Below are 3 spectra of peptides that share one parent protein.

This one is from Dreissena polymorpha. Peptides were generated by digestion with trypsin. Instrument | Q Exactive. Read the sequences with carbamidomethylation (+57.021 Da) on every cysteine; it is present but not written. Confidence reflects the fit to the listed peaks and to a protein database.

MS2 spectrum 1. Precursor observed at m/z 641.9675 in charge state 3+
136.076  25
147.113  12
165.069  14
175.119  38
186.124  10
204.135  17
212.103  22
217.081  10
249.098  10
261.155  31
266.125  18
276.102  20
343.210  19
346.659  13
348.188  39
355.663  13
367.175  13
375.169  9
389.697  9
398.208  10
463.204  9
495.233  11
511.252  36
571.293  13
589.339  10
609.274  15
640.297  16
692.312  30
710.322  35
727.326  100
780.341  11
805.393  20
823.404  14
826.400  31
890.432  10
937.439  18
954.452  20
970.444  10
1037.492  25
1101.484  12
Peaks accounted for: y7 (727.326), y4 (348.188), y5 (511.252), b6 (710.322), y8 (826.400), y3 (261.155), b6-18 (692.312), imm. Y (136.076), y10-64 (1037.492), b2-18 (212.103), int M[Oxidation]Q (276.102), y9 (954.452), b7-18 (805.393), int QH (266.125), y2 (204.135), y6 (640.297), b5 (609.274), b7 (823.404), b6^2 (355.663), b3 (367.175), b6-18^2 (346.659), y10 (1101.484), y1 (147.113), b13-17^2 (780.341), b4 (495.233), y2-18 (186.124), b8 (970.444), int SE (217.081), int M[Oxidation]QV (375.169)
Likeliest peptide: TQHQNTIM[Oxidation]QVSEYSGGK
Posterior probability: 99%

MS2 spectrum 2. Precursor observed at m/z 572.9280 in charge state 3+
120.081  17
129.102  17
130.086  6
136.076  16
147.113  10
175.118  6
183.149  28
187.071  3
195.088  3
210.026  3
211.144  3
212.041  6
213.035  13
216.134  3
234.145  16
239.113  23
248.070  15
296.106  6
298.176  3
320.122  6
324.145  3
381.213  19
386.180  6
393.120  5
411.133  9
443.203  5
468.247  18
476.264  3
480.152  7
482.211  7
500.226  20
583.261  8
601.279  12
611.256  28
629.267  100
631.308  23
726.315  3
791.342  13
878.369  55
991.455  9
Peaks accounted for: b6 (629.267), y7 (878.369), int PI-28 (183.149), b6-18 (611.256), b2 (239.113), y5 (631.308), b5 (500.226), y3 (381.213), y4 (468.247), imm. F (120.081), y1-18 (129.102), imm. Y (136.076), y2 (234.145), int SC (248.070), y6 (791.342), y1 (147.113), int SCY (411.133), y8 (991.455), b5-18 (482.211), y1-17 (130.086), b3 (386.180), b4 (443.203), int SCY-18 (393.120), int PIS (298.176), int PI (211.144), b7 (726.315), y2-18 (216.134), int GE (187.071)
Likeliest peptide: HTFGGEPISCYSFSK
Posterior probability: 99%

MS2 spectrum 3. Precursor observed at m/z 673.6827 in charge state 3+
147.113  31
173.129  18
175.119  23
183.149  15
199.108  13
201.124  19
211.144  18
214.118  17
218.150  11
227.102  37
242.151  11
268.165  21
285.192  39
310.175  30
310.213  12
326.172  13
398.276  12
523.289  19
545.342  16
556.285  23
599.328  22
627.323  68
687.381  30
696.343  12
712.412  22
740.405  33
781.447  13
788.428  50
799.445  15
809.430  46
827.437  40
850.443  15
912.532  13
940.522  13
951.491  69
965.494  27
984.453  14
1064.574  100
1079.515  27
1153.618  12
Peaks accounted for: b6 (627.323), b8-18 (809.430), b8 (827.437), b7 (740.405), y1 (147.113), y2 (310.175), y9 (1079.515), b5 (556.285), a7 (712.412), a6 (599.328), y4 (523.289), a8 (799.445), y7 (850.443), b9 (940.522), a9 (912.532), int GLA (242.151)
Likeliest peptide: DRNGLALSLNDNNVNVYK
Posterior probability: 99%

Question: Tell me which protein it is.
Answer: Actin-related protein 2/3 complex subunit (DPMN_024500, A0A9D4RBN6).

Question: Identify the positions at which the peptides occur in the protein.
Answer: HTFGGEPISCYSFSK (5-19), DRNGLALSLNDNNVNVYK (20-37), TQHQNTIMQVSEYSGGK (322-338).

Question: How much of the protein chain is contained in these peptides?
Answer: 13%, that is 50 of 371 residues.